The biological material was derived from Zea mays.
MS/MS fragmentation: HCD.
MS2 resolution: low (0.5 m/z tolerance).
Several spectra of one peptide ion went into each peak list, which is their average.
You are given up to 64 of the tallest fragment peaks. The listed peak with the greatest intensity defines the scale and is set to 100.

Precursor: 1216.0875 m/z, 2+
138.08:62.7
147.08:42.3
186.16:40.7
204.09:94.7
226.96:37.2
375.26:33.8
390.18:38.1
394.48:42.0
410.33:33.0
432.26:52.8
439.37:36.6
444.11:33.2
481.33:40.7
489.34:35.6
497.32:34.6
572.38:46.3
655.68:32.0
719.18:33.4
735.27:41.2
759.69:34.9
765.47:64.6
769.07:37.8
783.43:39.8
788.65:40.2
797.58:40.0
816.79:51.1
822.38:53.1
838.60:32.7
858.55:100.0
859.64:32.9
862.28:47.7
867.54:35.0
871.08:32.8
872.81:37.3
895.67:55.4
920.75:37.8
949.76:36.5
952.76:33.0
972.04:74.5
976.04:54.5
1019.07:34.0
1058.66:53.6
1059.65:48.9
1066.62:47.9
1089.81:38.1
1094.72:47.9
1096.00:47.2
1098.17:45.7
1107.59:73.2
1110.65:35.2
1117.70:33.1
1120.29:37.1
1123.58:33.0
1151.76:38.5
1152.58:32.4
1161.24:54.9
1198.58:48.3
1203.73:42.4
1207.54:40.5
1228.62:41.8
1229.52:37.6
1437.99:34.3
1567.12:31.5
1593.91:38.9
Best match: APIQAHFGEHDSFVGFSDVTAAK 98%
Mods: none; Molecular formula: C110H159N29O34; Theoretical neutral mass: 2430.1604 Da; Matched intensity: 23%
Peak annotations: y1 = 147.08; y4 = 390.18; b4 = 410.33; b5 = 481.33; y5 = 489.34; b7 = 765.47; b8 = 822.38; y8 = 838.60; y9 = 895.67; y18(2+) = 976.04; b11 = 1203.73; prec-H2O(2+) = 1207.54; y12 = 1228.62; y12 iso1 = 1229.52; b15 = 1593.91